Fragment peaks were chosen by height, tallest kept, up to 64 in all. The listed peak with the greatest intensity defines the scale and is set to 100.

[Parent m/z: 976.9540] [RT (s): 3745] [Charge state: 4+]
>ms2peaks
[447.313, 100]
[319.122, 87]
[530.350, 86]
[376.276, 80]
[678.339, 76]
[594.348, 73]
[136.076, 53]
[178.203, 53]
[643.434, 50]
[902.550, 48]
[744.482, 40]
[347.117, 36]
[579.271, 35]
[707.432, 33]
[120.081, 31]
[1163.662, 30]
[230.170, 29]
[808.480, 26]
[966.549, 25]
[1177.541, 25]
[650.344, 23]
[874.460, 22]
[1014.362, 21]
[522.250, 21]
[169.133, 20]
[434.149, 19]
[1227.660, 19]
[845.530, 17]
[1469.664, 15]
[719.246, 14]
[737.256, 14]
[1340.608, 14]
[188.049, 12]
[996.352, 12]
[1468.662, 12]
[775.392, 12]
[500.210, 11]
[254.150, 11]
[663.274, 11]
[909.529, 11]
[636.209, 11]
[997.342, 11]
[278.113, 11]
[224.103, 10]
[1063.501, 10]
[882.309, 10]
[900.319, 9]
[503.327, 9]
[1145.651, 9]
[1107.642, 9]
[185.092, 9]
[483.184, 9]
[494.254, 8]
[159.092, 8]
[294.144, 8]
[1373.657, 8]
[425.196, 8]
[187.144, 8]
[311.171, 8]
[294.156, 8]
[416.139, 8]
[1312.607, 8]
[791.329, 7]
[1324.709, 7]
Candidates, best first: {"C[+57.0215]WSSDTYNPVPGVMHGVPSSNNYQGGFGTTLM[+15.9949]AK[+229.1629]": "90%"}
Molecular formula: C167[13C]4H255N44[15N]O54S3 | Error: +0.3 ppm | Bond coverage: 14 of 33 | Source protein: 3-hydroxyisobutyrate dehydrogenase, mitochondrial (Hibadh, Q99L13) | Residues: 250-283 | Observed mass: 3903.787 Da | Residues whose order the peaks leave open: C1-W2, S4-D5, P9-Q24, G25-F27
Matched peaks:
* 120.081 = immonium F
* 136.076 = immonium Y
* 159.092 = immonium W
* 185.092 = int(PS)
* 230.170 = tag ion
* 254.150 = int(VPG)
* 278.113 = int(YN)
* 294.156 = int(HGV)
* 311.171 = int(NPV)
* 319.122 = a2
* 347.117 = b2
* 376.276 = y1
* 416.139 = b3-H2O
* 425.196 = int(GVMH)
* 434.149 = b3
* 447.313 = y2
* 500.210 = int(PSSNN)
* 522.250 = int(PGVMH)
* 530.350 = y3-CH4SO
* 579.271 = int(PGVMHG)
* 594.348 = y3
* 636.209 = b5
* 643.434 = y4-CH4SO
* 663.274 = int(PSSNNY)
* 707.432 = y4
* 719.246 = b6-H2O
* 737.256 = b6
* 744.482 = y5-CH4SO
* 808.480 = y5
* 845.530 = y6-CH4SO
* 882.309 = b7-H2O
* 900.319 = b7
* 902.550 = y7-CH4SO
* 909.529 = y6
* 966.549 = y7
* 996.352 = b8-H2O
* 997.342 = b8-NH3
* 1014.362 = b8
* 1163.662 = y10-CH4SO
* 1227.660 = y10

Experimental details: This sample is of Mus musculus origin. Protein digestion was performed with trypsin. MS instrument: Orbitrap Fusion Lumos | fragmentation: HCD.